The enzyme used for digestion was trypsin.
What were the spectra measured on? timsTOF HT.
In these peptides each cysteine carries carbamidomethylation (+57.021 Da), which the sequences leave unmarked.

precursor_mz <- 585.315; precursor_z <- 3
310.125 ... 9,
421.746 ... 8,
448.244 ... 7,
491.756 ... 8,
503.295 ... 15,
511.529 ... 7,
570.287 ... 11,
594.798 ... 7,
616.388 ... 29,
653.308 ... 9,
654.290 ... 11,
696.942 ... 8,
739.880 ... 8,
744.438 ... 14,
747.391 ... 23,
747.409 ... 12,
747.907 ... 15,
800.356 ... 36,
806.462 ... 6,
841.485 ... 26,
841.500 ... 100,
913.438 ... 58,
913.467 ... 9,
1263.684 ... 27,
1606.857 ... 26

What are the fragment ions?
{"503.30": "y4+", "616.39": "y5+", "744.44": "y6+", "747.39": "y13++", "800.36": "b7+", "841.50": "y7+", "913.44": "b8+", "1263.68": "y11+", "1606.86": "y14+"}

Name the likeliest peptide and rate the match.
FLTEHGDLPQIGWLK [almost certain]

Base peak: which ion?
Peak at m/z 841.500, assigned y7+: the last 7 residues (PQIGWLK), charge 1+.

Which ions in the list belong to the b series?
b7 and b8.

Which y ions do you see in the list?
y4, y5, y6, y7, y11, y13 and y14.